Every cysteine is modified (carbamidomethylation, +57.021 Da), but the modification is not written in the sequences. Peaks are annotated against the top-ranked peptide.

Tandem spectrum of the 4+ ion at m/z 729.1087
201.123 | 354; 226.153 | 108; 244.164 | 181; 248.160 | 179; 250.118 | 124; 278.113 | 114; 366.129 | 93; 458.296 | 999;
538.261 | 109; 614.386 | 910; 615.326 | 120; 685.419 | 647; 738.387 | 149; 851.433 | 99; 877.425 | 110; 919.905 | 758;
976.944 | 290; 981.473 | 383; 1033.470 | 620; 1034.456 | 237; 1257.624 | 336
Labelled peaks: int. SI at 201.123, b2 at 226.153, y2 at 248.160, int. NY-CO at 250.118, int. NY at 278.113, y4 at 458.296, y6 at 614.386, y7 at 685.419, b16++ at 919.905, b18++ at 1033.470
Proposed peptide: KPASFMTSICDERGEELNYAGVPITK
Confidence in the match: very likely, 90%
Other candidates: nothing close
PTMs: only the fixed ones
Chemical formula: C126H201N33O42S2
Calculated mass: 2912.4048 Da
Matched intensity: 70%

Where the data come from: The sample comes from Caenorhabditis elegans. Recorded for this sample: material: whole animals, neuronal proteins labelled by TurboID; genotype: pan-neuronal pkc-1(A160E) gain of function; pan-neuronal TurboID; time: young adult; extract: streptavidin-enriched proteins, total peptides. The digesting enzyme was trypsin. The mass spectrometer used was Q Exactive HF, with HCD as the fragmentation method.